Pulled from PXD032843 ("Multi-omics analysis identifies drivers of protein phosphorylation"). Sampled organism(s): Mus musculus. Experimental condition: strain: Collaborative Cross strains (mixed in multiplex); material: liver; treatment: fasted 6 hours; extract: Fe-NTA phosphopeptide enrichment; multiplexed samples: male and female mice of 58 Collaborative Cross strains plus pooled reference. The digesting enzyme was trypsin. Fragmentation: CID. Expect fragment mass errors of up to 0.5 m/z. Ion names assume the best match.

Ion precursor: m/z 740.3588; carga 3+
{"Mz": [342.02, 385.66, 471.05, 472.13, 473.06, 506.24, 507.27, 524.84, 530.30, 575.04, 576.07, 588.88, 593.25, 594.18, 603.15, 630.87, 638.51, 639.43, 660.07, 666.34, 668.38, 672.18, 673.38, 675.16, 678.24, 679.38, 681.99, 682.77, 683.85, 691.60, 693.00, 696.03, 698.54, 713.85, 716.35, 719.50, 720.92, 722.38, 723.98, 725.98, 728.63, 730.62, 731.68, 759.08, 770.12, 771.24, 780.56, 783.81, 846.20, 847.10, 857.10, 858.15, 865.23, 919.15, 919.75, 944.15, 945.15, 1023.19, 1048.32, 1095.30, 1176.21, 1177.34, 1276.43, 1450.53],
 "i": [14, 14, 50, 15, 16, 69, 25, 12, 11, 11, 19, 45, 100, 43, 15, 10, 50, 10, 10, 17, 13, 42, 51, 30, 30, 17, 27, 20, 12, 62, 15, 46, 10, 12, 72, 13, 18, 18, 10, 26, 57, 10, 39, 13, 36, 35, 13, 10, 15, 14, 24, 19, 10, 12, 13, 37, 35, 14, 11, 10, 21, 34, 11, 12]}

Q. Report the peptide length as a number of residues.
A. 17 amino acid residues.

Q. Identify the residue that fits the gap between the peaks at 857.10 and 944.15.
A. Observed 87.05, residue mass 87.03, matched to serine (S).

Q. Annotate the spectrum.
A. [(506.24, "y_4"), (770.12, "y_6"), (857.10, "y_7"), (944.15, "y_8"), (593.25, "b_3"), (588.88, "b_8++"), (638.51, "b_9++"), (681.99, "b_10++"), (1023.19, "b_16++"), (672.18, "y_6-H3PO4"), (759.08, "y_7-H3PO4"), (716.35, "b_11-H2O++"), (385.66, "y_6++ or y_10-H2O+++"), (575.04, "y_5-H3PO4 or b_3-H2O"), (846.20, "y_8-H3PO4 or y_15-H3PO4++"), (507.27, "y_4 isotope"), (594.18, "b_3 isotope")]

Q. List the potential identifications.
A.
* (+229.16)-ISYIPDEEVSSPS(+79.97)PPHR [probable]
* (+229.16)-ISYIPDEEVSS(+79.97)PSPPHR [outside chance]

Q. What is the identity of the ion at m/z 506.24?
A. m/z 506.24 is assigned as y_4, that is, the last 4 residues (PPHR), charge 1+.

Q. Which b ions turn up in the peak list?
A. b3, b8, b9, b10 and b16.